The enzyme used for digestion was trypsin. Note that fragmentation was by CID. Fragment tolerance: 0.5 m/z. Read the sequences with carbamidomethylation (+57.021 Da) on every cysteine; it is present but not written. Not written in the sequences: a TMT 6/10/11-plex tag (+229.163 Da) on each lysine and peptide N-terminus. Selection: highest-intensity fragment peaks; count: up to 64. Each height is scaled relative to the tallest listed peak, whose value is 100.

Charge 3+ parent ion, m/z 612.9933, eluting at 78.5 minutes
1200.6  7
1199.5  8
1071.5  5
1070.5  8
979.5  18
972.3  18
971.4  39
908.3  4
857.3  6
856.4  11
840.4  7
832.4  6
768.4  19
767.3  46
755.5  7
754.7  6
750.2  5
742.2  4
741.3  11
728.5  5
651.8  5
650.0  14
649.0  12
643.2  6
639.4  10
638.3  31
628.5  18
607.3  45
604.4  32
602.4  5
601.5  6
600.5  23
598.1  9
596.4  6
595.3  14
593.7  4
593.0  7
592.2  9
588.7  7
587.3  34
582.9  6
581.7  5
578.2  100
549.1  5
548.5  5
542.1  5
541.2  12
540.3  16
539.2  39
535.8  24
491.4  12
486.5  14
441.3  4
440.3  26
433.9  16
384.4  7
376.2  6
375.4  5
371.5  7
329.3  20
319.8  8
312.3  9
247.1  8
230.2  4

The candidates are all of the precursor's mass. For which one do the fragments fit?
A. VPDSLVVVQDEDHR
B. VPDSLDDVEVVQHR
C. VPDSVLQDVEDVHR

Answer: B
Matched ions (b and y): 10 for A, 21 for B and 8 for C.

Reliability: very strong, 99%
Fragment matches: {"312.3": "y2+", "440.3": "y3+", "539.2": "y4+", "638.3": "y5+", "319.8": "y5++", "767.3": "y6+", "433.9": "y7++", "491.4": "y8++", "649.0": "y11++", "329.3": "b1+", "741.3": "b5+", "856.4": "b6+", "971.4": "b7+", "486.5": "b7++", "1070.5": "b8+", "535.8": "b8++", "1199.5": "b9+", "600.5": "b9++", "650.0": "b10++", "750.2": "y6-NH3+", "607.3": "prec-H2O+++", "441.3": "y3+ M+1", "540.3": "y4+ M+1", "639.4": "y5+ M+1", "742.2": "b5+ M+1", "768.4": "y6+ M+1", "857.3": "b6+ M+1", "972.3": "b7+ M+1", "1071.5": "b8+ M+1", "1200.6": "b9+ M+1"}